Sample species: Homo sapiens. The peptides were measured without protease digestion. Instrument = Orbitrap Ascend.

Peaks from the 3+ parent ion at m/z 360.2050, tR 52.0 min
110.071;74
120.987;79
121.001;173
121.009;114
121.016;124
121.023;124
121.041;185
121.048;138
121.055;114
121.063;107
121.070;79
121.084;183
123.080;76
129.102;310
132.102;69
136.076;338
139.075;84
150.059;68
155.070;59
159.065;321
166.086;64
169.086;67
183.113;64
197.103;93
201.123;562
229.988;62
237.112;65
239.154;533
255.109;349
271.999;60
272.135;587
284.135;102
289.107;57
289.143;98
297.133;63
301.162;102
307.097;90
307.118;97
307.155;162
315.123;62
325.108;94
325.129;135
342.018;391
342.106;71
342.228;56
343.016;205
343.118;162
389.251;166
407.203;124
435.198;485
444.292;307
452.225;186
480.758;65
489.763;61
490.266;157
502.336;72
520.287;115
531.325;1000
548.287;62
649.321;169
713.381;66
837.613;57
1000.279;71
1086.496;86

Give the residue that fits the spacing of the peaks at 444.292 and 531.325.
Subtraction gives 87.033, which matches the residue mass of serine (S) (87.032).

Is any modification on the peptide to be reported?
None to report.

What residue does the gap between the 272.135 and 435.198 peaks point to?
The gap amounts to 163.063; the matching residue is tyrosine (Y) at residue mass 163.063.

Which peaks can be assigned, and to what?
- 132.102: y1 +L
- 444.292: y4 +GRV
- 531.325: y5 +S
- 272.135: b2 +DR
- 435.198: b3 +Y
- 548.287: b4 +I
- 255.109: b2-NH3
- 407.203: a3
- 520.287: a4
- 301.162: internal SGR
- 136.076: imm Y

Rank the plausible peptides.
  DRYISGRVL | high, 99%